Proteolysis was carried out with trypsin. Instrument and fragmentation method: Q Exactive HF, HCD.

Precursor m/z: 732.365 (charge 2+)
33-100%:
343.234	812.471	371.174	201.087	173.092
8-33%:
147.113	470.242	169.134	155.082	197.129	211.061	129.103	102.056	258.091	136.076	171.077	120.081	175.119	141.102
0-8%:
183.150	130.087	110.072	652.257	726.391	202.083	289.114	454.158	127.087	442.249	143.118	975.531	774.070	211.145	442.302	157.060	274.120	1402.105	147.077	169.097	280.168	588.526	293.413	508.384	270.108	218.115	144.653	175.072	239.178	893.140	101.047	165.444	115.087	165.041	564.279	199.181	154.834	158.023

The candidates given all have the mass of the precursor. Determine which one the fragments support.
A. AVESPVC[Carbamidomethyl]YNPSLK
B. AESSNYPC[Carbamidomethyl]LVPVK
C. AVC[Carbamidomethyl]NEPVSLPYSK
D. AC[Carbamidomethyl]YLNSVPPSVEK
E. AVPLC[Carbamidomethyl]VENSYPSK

Chosen: B (AESSNYPC[Carbamidomethyl]LVPVK).

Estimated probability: 99%
Peak annotations: 147.113 = y1; 343.234 = y3; 442.302 = y4; 812.471 = y7; 975.531 = y8; 201.087 = b2; 652.257 = b6; 129.103 = y1-H2O; 130.087 = y1-NH3; 270.108 = b3-H2O; 173.092 = a2; 147.077 = internal SS-CO; 157.060 = internal SS-H2O; 169.134 = internal VP-CO; 175.072 = internal SS; 197.129 = internal VP; 202.083 = internal SN; 258.091 = internal PC[Carbamidomethyl]; 274.120 = internal C[Carbamidomethyl]L; 289.114 = internal SSN; 371.174 = internal PC[Carbamidomethyl]L; 470.242 = internal PC[Carbamidomethyl]LV; 102.056 = Imm-E; 136.076 = Imm-Y